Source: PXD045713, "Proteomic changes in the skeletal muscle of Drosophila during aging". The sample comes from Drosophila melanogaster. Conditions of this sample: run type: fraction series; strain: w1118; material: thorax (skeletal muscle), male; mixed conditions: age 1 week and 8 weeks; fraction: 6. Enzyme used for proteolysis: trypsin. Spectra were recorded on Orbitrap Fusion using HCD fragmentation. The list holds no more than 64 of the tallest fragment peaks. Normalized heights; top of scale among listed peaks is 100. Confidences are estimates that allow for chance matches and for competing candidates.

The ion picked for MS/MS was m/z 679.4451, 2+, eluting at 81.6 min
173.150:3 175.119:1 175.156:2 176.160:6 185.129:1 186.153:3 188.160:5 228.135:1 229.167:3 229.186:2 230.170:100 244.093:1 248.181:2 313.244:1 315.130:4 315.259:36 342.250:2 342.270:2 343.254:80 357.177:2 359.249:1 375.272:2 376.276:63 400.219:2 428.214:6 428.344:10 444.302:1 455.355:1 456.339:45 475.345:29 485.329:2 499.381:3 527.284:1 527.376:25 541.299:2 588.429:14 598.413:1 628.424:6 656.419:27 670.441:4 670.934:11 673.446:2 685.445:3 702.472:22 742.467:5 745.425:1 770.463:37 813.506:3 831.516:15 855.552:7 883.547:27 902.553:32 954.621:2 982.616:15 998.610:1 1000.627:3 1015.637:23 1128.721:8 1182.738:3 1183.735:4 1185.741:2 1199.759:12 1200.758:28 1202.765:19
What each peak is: 376.28 (y1 +K[TMT6plex]), 475.35 (y2 +V), 588.43 (y3 +L), 702.47 (y4 +N), 831.52 (y5 +E), 902.55 (y6 +A), 1015.64 (y7 +I), 343.25 (b1 +[TMT6plex]-L), 456.34 (b2 +I), 527.38 (b3 +A), 656.42 (b4 +E), 770.46 (b5 +N), 883.55 (b6 +L), 982.62 (b7 +V), 359.25 (y1-NH3), 685.45 (y4-NH3), 813.51 (y5-H2O), 998.61 (y7-NH3), 315.26 (a1), 428.34 (a2), 499.38 (a3), 628.42 (a4), 742.47 (a5), 855.55 (a6), 954.62 (a7), 670.44 (prec-H2O++), 670.93 (prec-NH3++), 185.13 (int. IA), 228.14 (int. NL), 244.09 (int. EN), 315.13 (int. AEN), 357.18 (int. ENL), 428.21 (int. IAEN), 230.17 (intact tag)
Peptide candidates:
1) [TMT6plex]-LIAENLVK[TMT6plex] (99%)
Mods: a TMT 6/10/11-plex tag on the N-terminus and a TMT 6/10/11-plex tag on K8
Theoretical neutral mass: 1356.8746 Da
Cleavages seen: 7 of 7
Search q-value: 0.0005
Protein: GM14349p (anon-WO0153538.36, Q9VAC1)
Measured neutral mass: 1356.876 Da
Residues whose order the peaks leave open: none